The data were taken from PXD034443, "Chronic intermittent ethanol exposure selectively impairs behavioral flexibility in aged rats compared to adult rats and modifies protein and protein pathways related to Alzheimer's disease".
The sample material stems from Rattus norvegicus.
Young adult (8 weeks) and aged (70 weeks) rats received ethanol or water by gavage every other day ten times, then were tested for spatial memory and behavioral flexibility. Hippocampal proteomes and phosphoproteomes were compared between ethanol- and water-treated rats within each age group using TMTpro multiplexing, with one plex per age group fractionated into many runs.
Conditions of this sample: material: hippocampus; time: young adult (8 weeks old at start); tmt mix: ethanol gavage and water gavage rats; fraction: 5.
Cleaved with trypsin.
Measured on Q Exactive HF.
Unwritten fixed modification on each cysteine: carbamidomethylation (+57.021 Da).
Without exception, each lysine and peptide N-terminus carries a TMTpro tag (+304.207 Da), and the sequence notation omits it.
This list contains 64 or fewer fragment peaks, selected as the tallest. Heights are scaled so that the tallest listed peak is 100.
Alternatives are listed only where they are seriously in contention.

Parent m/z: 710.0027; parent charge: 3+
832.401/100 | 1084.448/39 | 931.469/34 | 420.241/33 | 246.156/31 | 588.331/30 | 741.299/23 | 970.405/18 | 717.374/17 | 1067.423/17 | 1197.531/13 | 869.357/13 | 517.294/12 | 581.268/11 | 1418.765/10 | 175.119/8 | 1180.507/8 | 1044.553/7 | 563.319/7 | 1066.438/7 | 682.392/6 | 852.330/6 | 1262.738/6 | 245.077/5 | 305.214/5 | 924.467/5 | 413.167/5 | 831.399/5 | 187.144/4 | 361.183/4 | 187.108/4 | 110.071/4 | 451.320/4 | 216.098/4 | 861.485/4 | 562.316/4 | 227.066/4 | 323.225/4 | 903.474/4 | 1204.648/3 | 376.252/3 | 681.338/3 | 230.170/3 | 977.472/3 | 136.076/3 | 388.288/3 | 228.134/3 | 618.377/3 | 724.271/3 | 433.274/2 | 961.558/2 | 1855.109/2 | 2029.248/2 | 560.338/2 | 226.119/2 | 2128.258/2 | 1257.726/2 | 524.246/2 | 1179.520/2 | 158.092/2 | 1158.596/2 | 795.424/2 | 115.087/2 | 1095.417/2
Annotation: y1 = 175.119, y2 = 246.156, y3 = 361.183, y4 = 524.246, y5 = 581.268, y6 = 741.299, y7 = 869.357, y8 = 970.405, y9 = 1084.448, y10 = 1197.531, b1 = 420.241, b2 = 517.294, b3 = 588.331, b4 = 717.374, b5 = 832.401, b6 = 931.469, b7 = 1044.553, b8 = 1158.596, y1-17 = 158.092, y6-17 = 724.271, y7-17 = 852.330, y9-18 = 1066.438, y9-17 = 1067.423, y10-18 = 1179.520, y10-17 = 1180.507, a3 = 560.338, a6 = 903.474, internal-NT = 216.098, internal-ED-18 = 227.066, internal-IN = 228.134, internal-ED = 245.077, internal-PAED = 413.167, Y immonium = 136.076, whole tag = 305.214
Top hit: DPAEDVINTQCGYDAR (confident)
PTMs: only the fixed ones | Calculated monoisotopic mass: 2126.9863 Da | Error: -0.0 ppm | Backbone bonds with an ion: 15 of 15 | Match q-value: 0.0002 | From protein: Tetraspanin-5 (Tspan5, Q68VK5) | Species: Rattus norvegicus | Measured neutral mass: 2126.986 Da